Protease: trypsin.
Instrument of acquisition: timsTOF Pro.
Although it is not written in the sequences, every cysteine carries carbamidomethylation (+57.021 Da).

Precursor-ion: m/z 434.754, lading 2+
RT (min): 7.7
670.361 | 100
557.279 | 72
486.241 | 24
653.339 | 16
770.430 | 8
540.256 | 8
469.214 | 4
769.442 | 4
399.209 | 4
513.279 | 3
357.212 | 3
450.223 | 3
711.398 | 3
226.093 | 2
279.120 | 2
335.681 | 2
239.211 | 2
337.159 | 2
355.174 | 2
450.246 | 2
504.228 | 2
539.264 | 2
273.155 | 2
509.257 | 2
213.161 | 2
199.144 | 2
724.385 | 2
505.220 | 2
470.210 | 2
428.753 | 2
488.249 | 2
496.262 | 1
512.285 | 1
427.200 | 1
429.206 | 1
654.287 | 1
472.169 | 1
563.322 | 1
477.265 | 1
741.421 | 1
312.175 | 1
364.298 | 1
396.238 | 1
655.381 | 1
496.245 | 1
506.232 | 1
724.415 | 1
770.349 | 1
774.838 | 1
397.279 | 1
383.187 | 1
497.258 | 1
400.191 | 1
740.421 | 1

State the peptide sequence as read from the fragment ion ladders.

Taking the precursor at m/z 434.754 with its charge of 2+, we get a neutral mass of 867.493 Da.

y series read C-terminus first; origin at water plus a proton (19.018):
y2 312.175: +293.157 = perhaps H + R (order unknown)
y3 399.209: +87.034 = S
y4 486.241: +87.032 = S
y5 557.279: +71.038 = A
y6 670.361: +113.082 = L/I
y7 769.442: +99.081 = V
From the final y ion to the full peptide (MH+): 99.06 = V

From these steps alone: VVLASS<gap 293.157>. Each L may be isoleucine.

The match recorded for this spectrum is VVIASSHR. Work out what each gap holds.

293.157 Da is HR, whose residues add up to 293.160.
The whole peptide comes to 867.493 Da, against 867.493 measured.

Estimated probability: 0.99
Matched peaks: 199.144 [b(2)], 213.161 [VI internal], 312.175 [y(2)], 335.681 [y(6)++], 399.209 [y(3)], 469.214 [y(4)-NH3], 486.241 [y(4)], 539.264 [y(5)-H2O], 540.256 [y(5)-NH3], 557.279 [y(5)], 653.339 [y(6)-NH3], 670.361 [y(6)], 769.442 [y(7)]